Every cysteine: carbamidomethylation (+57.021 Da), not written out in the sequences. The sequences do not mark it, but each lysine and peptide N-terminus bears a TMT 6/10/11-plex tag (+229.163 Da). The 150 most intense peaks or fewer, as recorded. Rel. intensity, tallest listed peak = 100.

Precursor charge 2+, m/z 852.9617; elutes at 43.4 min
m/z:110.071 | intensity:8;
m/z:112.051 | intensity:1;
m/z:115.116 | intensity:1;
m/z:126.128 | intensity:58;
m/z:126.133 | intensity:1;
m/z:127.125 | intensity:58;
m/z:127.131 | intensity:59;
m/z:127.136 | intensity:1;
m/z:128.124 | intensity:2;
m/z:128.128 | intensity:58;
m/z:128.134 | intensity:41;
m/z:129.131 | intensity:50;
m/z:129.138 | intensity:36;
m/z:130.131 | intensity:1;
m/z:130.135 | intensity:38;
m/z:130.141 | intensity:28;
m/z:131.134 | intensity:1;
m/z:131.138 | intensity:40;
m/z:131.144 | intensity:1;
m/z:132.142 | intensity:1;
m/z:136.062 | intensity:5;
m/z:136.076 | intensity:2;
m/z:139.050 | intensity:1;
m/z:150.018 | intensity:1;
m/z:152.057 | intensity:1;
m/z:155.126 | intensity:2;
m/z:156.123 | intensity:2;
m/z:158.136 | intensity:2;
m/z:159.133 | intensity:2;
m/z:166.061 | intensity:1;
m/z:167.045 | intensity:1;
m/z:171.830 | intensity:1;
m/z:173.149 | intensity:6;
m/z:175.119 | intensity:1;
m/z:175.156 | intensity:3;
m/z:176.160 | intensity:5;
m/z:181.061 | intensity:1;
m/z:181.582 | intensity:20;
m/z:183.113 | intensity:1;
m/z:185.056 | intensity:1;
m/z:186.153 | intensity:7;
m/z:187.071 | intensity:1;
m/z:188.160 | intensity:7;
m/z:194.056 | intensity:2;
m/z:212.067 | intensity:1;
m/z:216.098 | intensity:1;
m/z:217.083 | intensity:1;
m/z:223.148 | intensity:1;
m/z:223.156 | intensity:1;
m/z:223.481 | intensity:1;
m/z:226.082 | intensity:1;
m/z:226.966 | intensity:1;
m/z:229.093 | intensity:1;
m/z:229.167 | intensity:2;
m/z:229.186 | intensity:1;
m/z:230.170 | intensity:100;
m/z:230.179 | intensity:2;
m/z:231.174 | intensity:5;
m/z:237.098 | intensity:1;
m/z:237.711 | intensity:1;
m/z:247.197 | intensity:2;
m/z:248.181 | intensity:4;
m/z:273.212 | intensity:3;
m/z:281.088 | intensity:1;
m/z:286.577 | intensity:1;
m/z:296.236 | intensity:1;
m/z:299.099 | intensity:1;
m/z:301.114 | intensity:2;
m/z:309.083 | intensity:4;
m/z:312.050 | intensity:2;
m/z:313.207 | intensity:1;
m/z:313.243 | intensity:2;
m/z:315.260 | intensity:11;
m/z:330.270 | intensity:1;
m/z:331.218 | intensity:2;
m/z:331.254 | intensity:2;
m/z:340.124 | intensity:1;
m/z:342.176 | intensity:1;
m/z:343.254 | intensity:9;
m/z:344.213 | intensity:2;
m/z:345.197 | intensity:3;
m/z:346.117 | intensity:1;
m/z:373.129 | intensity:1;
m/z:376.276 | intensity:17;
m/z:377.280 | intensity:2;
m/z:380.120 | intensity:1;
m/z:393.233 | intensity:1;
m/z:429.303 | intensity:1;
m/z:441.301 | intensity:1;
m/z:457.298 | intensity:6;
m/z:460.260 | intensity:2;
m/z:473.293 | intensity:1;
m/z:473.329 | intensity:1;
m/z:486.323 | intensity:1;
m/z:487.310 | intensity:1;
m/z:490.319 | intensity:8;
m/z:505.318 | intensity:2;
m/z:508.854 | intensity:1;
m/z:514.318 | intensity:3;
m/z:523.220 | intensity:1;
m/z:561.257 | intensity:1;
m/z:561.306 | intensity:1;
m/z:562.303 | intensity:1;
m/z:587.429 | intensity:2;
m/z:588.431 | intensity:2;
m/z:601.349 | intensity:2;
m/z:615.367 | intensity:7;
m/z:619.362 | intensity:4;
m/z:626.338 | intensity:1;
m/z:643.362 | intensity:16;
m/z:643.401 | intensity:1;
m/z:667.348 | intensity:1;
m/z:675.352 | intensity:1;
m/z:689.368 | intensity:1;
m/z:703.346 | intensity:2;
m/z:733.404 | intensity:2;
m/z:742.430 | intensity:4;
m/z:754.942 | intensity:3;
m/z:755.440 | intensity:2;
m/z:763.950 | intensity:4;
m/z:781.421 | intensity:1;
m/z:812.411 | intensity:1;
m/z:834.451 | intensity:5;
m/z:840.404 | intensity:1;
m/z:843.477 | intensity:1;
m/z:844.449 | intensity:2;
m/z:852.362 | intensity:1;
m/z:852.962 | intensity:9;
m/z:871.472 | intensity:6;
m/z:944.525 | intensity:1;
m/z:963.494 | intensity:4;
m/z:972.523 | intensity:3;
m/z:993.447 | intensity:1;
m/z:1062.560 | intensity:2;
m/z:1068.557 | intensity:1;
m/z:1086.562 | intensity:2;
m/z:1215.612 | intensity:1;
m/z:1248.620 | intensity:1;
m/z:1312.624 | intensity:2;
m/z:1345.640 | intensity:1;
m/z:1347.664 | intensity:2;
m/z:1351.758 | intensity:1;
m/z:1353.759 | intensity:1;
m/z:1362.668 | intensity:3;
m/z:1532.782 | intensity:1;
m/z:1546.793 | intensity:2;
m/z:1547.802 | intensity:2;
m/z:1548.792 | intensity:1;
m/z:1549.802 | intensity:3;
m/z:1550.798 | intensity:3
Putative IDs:
1. INGEVETNENK (99%)
Modifications: only the fixed ones; Formula: C66[13C]8H123N17[15N]2O26; Calculated mass: 1703.9096 Da; Explained intensity: 79%; Backbone bonds with an ion: 10 of 10; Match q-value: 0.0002; Protein match: Nuclear segregation protein (PF3D7_0617200, C6KT13); Position in protein: 325-335; Taxon: Plasmodium falciparum; Precursor neutral mass: 1703.909 Da; Stretches of unproven order: none
Identified fragments: 126.128 reporter; 126.133 reporter; 127.125 reporter; 127.131 reporter; 127.136 reporter; 128.124 reporter; 128.128 reporter; 128.134 reporter; 129.131 reporter; 129.138 reporter; 130.131 reporter; 130.135 reporter; 130.141 reporter; 131.134 reporter; 131.138 reporter; 131.144 reporter; 132.142 reporter iso1; 230.170 tag ion; 231.174 tag ion iso1; 301.114 internal NGE; 315.260 a1; 343.254 b1; 376.276 y1; 377.280 y1 iso1; 429.303 a2; 457.298 b2; 473.293 y2-NH3; 486.323 a3; 490.319 y2; 514.318 b3; 601.349 y3-H2O; 615.367 a4; 619.362 y3; 626.338 b4-NH3; 643.362 b4; 733.404 y4; 742.430 b5; 834.451 y5; 843.477 a6; 844.449 p-NH3(2+); 852.962 p(2+); 871.472 b6; 944.525 a7; 963.494 y6; 972.523 b7; 1062.560 y7; 1068.557 b8-H2O; 1086.562 b8; 1215.612 b9; 1248.620 y9; 1312.624 b10-NH3; 1345.640 y10-NH3; 1362.668 y10

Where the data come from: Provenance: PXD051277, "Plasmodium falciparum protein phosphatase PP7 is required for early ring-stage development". The sample derives from Plasmodium falciparum 3D7. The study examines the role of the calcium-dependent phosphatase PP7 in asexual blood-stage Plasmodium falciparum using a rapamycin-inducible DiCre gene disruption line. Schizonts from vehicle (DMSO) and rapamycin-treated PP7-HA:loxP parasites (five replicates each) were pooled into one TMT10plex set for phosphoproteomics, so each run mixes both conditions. Recorded for this sample: strain: 3D7 DiCre PP7-HA:loxP; material: schizonts (saponin-lysed parasite pellet); medium: RPMI 1640 with Albumax II in human erythrocytes; extract: SMOAC phosphopeptide enrichment, basic reversed-phase fractionation; tmt channels: vehicle (DMSO) vs rapamycin-induced PP7 disruption, 5 each; fraction: fraction 4. The digest was prepared with trypsin. Measured on Orbitrap Eclipse (HCD).